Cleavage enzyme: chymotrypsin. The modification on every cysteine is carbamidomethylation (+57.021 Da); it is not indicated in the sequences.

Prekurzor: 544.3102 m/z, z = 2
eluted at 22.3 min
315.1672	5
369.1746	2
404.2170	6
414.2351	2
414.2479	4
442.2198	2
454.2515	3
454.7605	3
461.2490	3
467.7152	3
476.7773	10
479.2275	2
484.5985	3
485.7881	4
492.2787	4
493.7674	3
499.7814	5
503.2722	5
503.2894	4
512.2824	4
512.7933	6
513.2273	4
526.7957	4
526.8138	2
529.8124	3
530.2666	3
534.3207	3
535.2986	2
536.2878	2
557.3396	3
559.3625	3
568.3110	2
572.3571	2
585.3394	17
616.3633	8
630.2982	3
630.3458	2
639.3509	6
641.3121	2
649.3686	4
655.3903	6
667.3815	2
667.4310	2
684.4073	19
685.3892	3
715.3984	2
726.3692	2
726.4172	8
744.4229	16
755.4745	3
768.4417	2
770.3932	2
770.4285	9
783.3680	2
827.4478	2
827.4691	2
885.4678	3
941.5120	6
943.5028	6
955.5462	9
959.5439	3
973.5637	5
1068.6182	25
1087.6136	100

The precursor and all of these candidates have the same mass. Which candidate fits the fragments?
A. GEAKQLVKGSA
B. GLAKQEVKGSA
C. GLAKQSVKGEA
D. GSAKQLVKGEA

D

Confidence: 0.99
Ions assigned: 404.2170 is y4 | 503.2894 is y5 +V | 616.3633 is y6 +L | 744.4229 is y7 +Q | 585.3394 is b6 | 684.4073 is b7 +V | 499.7814 is b10 2+ +KGE | 726.4172 is y7-H2O | 568.3110 is b6-NH3 | 667.3815 is b7-NH3 | 557.3396 is a6 | 535.2986 is p-H2O 2+ | 1087.6136 is p | 315.1672 is KGE internal | 414.2351 is VKGE internal